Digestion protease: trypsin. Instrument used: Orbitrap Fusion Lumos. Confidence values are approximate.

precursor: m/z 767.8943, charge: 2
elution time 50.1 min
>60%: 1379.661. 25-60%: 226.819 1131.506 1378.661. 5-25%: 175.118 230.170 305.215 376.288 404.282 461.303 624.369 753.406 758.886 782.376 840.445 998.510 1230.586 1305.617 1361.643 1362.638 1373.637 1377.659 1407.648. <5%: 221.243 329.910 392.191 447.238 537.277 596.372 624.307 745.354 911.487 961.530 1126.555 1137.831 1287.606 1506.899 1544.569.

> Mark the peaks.
m/z 1131.506: y10
m/z 782.376: y7
m/z 404.282: b1
m/z 758.886: prec-H2O 2+
m/z 753.406: b4
m/z 305.215: whole tag
m/z 175.118: y1
m/z 376.288: a1
m/z 840.445: b5
m/z 461.303: b2
m/z 998.510: b7
m/z 624.369: b3
m/z 624.307: y5
m/z 911.487: b6
m/z 596.372: a3
m/z 1126.555: b8
m/z 537.277: y4
m/z 392.191: y3-NH3

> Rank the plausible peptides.
- (+304.21)-VGYESASQFSR [0.99]

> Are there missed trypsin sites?
No.

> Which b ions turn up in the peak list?
b1, b2, b3, b4, b5, b6, b7 and b8.

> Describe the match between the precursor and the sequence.
Referenced to the computed m/z of 767.8947, the error is -0.5 ppm.

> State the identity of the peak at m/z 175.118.
Assignment for m/z 175.118: y1, i.e. the last residue (R), charge 1+.